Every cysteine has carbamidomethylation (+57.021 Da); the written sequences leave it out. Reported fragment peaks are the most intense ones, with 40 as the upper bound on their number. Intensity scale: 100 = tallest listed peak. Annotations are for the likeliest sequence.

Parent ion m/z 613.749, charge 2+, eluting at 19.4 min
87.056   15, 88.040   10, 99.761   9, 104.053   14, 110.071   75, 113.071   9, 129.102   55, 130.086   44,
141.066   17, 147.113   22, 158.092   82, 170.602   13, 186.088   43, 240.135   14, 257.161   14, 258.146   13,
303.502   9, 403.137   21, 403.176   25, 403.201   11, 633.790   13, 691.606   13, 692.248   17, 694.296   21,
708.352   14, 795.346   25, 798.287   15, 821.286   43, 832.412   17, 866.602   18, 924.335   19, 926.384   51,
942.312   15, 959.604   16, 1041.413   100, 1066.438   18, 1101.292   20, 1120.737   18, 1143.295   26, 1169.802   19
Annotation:
147.113 y1
694.296 y5
795.346 y6
926.384 y7
1041.413 y8
186.088 b2
821.286 b7
129.102 y1-H2O
130.086 y1-NH3
257.161 y2-H2O
258.146 y2-NH3
87.056 a1
158.092 a2
88.040 imm D
104.053 imm M
110.071 imm H
Putative peptide: NADMTHEMQK, carrying a sodium ion in place of a proton (+21.982 Da) at an undetermined site
Posterior probability: 0.90
Measured neutral mass: 1225.483 Da

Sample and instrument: The sample was obtained from Schistosoma mansoni. Recorded for this sample: material: esophageal fragment; time: adult, 45 days after mouse infection. The protease used was trypsin.